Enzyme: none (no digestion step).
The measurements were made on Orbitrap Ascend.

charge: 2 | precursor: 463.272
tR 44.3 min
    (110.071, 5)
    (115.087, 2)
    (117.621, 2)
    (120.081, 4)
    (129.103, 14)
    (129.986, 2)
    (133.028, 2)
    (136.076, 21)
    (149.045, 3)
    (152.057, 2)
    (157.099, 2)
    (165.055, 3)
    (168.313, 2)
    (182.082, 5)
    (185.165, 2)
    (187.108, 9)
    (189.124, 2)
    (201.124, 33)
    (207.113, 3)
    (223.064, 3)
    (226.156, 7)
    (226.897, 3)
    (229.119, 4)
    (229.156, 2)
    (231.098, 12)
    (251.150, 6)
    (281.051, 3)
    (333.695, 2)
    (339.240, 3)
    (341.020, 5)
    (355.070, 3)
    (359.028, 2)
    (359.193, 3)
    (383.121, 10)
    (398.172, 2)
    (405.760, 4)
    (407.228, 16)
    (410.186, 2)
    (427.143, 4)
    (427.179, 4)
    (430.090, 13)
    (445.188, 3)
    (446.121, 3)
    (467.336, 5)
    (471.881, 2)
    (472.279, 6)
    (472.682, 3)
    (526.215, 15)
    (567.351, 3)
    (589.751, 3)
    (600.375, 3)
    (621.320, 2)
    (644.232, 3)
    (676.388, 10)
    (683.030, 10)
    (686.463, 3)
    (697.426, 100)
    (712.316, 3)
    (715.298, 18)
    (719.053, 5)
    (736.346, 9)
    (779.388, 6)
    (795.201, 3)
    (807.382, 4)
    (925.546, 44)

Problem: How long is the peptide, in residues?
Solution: Number of residues: 8.

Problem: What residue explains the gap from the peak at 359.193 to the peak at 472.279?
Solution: The spacing comes out at 113.086. That corresponds to leucine or isoleucine (L/I), residue mass 113.084.

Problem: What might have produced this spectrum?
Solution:
#1 DLPKLKPD	0.99

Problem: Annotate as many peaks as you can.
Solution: 201.12 is a2, 229.12 is b2, 231.10 is y2, 339.24 is LPK internal, 359.19 is y3, 405.76 is y7^2, 467.34 is PKLK internal, 472.28 is y4, 567.35 is b5, 600.38 is y5, 697.43 is y6

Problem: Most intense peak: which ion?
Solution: For m/z 697.426, the assignment is y6: the last 6 residues (PKLKPD), charge 1+.

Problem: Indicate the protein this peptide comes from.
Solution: Albumin (ALB, P02769, Bos taurus), residues 135 to 142.

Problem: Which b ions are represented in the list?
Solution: b2 and b5.

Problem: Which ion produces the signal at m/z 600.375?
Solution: The peak at m/z 600.375 is y5: the last 5 residues (KLKPD), charge 1+.